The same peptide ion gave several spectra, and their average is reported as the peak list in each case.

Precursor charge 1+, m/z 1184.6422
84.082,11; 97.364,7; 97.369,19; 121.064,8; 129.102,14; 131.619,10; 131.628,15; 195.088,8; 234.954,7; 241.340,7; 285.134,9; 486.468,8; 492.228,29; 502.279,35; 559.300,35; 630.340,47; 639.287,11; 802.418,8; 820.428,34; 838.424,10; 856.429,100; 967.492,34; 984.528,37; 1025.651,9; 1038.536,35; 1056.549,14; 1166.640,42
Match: VTKPEAGHFAK, 99%
Chemical formula: C54H85N15O15
Explained intensity: 83%
Protein: Large ribosomal subunit protein uL3 (rplC, P60438)
Order not fixed by the main ion series: V1-T2, P4-E5
Interpreted peaks: [(84.082, "immonium K-NH3"), (129.102, "y1-H2O"), (195.088, "internal GH"), (285.134, "internal HF"), (492.228, "internal PEAGH"), (502.279, "y4"), (559.300, "y5"), (630.340, "y6"), (639.287, "internal PEAGHF"), (802.418, "b8-H2O"), (820.428, "b8"), (838.424, "y8-H2O"), (856.429, "y8"), (967.492, "b9"), (984.528, "y9"), (1038.536, "b10"), (1166.640, "parent-H2O")]

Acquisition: The origin of the sample is Escherichia coli. Fragmentation was carried out by HCD.